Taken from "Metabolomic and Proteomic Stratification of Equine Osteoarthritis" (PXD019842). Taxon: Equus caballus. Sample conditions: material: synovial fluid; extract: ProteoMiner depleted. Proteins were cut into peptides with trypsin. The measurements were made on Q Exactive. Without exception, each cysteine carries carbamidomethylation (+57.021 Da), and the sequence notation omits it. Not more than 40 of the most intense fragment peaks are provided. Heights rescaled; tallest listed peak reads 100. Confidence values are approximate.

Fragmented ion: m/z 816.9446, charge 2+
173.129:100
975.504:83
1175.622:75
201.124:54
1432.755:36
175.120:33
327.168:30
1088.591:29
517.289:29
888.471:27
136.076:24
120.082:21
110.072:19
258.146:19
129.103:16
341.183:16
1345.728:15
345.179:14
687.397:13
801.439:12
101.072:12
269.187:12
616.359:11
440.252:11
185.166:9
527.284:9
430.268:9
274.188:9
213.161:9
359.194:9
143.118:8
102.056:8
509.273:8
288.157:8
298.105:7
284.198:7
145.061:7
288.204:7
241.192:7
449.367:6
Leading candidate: TVSGLSLSSNAVGWVR
Confidence in the match: 0.99
Calculated monoisotopic mass: 1631.8631 Da
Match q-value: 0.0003
Protein match: Ig-like domain-containing protein (A0A3Q2HY39)
Residues: 42-57
Measured neutral mass: 1631.875 Da
Termini: one end was not made by the enzyme
Residues the ladder does not order: T1-V2, G13-W14
Ion assignments: {"173.13": "a2", "975.50": "y9", "1175.62": "y11", "201.12": "b2", "1432.76": "y14", "175.12": "y1", "327.17": "b4-H2O", "1088.59": "y10", "517.29": "y4", "888.47": "y8", "258.15": "int SGL", "1345.73": "y13", "345.18": "b4", "687.40": "y6", "801.44": "y7", "616.36": "y5", "440.25": "b5-H2O", "527.28": "b6-H2O", "274.19": "y2", "288.16": "b3", "145.06": "int SG"}